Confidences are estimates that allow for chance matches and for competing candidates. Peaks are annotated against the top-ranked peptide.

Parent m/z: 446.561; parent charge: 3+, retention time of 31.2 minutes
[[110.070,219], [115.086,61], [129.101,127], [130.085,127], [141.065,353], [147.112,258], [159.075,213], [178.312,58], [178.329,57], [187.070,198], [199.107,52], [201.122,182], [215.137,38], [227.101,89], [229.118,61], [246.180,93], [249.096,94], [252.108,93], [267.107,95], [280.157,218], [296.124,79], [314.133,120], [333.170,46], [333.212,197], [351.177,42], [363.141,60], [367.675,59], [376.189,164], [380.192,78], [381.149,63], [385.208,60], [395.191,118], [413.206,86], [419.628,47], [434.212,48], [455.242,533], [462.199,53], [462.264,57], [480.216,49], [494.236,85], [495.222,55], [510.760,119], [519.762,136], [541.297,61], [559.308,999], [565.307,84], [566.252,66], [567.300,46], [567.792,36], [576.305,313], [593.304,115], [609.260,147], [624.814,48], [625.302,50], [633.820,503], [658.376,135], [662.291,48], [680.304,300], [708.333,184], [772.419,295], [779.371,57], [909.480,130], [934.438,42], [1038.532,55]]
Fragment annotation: 147.112 (y1+), 246.180 (y2+), 333.212 (y3+), 559.308 (y5+), 280.157 (y5++), 658.376 (y6+), 772.419 (y7+), 909.480 (y8+), 455.242 (y8++), 1038.532 (y9+), 519.762 (y9++), 576.305 (y10++), 633.820 (y11++), 187.070 (b2+), 566.252 (b5+), 680.304 (b6+), 779.371 (b7+), 129.101 (y1-H2O+), 130.085 (y1-NH3+), 541.297 (y5-H2O+), 510.760 (y9-H2O++), 567.300 (y10-H2O++), 567.792 (y10-NH3++), 624.814 (y11-H2O++), 625.302 (y11-NH3++), 662.291 (b6-H2O+), 494.236 (b9-H2O++), 159.075 (a2+), 199.107 (internal PE-CO), 201.122 (internal DI-CO), 227.101 (internal PE), 229.118 (internal DI), 249.096 (internal EH-H2O), 252.108 (internal HN), 267.107 (internal EH), 296.124 (internal PES-H2O), 314.133 (internal PES), 351.177 (internal HNV), 363.141 (internal EHN-H2O), 380.192 (internal IEH), 381.149 (internal EHN), 480.216 (internal EHNV), 495.222 (internal DIEH), 110.070 (H immonium)
Candidate: ADIEHNVPESVK
P(correct): 99%
Lower-ranked matches: none
Modified residues: none | Elemental formula: C57H92N16O21 | Share of listed intensity explained: 79% | Bonds covered: 10 of 11 | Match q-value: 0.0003 | Precursor neutral mass: 1336.661 Da | Residues whose order the peaks leave open: P8-E9

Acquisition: The study covers Yarrowia lipolytica and Rhodotorula toruloides. The digest was prepared with trypsin. The method of fragmentation was HCD.